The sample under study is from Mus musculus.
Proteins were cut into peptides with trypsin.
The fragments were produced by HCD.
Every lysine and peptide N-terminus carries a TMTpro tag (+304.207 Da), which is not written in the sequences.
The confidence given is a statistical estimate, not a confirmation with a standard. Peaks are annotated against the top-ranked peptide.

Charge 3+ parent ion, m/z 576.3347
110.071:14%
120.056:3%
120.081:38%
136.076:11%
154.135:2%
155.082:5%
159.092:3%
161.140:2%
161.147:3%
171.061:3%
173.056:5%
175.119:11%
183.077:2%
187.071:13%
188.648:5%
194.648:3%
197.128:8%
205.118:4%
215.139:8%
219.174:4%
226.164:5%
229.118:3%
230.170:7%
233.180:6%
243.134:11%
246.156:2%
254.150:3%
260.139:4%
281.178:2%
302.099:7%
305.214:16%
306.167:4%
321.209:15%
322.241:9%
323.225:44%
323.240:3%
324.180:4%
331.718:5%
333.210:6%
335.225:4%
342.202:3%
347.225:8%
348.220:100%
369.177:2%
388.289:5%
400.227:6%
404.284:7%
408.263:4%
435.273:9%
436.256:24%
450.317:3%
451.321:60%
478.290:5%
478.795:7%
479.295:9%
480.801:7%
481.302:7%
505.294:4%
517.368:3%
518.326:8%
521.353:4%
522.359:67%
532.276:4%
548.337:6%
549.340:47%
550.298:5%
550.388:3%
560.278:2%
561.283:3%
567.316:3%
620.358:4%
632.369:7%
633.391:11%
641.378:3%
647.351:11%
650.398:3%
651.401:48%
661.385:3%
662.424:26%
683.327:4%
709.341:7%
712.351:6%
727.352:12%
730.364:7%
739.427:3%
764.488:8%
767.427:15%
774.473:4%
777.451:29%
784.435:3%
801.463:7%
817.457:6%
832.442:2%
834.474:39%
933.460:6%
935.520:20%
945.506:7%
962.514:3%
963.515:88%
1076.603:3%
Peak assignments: {"451.321": "y1", "226.164": "y1++", "522.359": "y2", "651.401": "y3", "764.488": "y4", "436.256": "b1", "549.340": "b2", "662.424": "b3", "777.451": "b4", "834.474": "b5", "963.515": "b6", "1076.603": "b7", "633.391": "y3-H2O", "945.506": "b6-H2O", "408.263": "a1", "935.520": "a6", "173.056": "internal DG", "187.071": "internal GE", "215.139": "internal EI-CO", "229.118": "internal LD", "243.134": "internal EI", "302.099": "internal DGE", "342.202": "internal LLD", "305.214": "whole tag"}
Peptide candidates:
- MLLDGEIEAK - very strong, 99%
Molecular formula: C64[13C]14H133N13[15N]4O23S
Calculated monoisotopic mass: 1725.9832 Da
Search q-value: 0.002
Source protein: Alpha-aminoadipic semialdehyde synthase, mitochondrial (Aass, Q99K67)